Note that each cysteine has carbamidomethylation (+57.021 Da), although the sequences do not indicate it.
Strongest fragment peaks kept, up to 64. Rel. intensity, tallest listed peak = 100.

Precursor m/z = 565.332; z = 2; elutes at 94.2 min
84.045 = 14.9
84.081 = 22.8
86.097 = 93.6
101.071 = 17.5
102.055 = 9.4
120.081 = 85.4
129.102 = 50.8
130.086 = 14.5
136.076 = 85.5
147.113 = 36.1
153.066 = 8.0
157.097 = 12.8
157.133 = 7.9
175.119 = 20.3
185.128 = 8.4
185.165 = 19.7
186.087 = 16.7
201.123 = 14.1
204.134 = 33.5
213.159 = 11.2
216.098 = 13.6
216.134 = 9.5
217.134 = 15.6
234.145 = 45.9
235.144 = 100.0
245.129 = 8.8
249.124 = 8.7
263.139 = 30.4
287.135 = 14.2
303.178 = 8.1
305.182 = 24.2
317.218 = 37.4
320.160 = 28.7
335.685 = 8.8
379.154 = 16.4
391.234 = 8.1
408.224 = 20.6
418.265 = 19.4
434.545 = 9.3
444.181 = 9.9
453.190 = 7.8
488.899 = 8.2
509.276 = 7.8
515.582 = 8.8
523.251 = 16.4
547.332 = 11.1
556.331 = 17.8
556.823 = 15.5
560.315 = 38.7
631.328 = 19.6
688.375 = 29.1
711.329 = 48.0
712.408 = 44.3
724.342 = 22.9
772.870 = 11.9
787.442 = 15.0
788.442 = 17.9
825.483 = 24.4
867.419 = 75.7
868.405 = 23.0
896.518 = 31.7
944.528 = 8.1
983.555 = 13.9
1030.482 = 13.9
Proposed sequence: RIEALEIASK
Match probability: 90%
Matched intensity: 29%
Bonds covered: 4 of 9
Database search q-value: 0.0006
Neutral mass: 1128.649 Da
Residues whose order the peaks leave open: R1-E6
Peak labels: 147.11 (y1 +K), 234.15 (y2 +S), 305.18 (y3 +A), 418.27 (y4 +I), 825.48 (b7), 896.52 (b8 +A), 983.56 (b9 +S), 129.10 (y1-H2O), 130.09 (y1-NH3), 216.13 (y2-H2O), 556.33 (parent-H2O 2+), 556.82 (parent-NH3 2+), 84.05 (Imm-E-H2O), 84.08 (Imm-K-NH3), 86.10 (Imm-L/I), 102.06 (Imm-E)

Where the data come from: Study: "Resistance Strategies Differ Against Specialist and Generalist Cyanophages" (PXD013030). Recorded for this sample: organism: Synechococcus; treatment: uninfected. Enzymatic digestion was performed using trypsin. Which instrument and fragmentation? Q Exactive and HCD.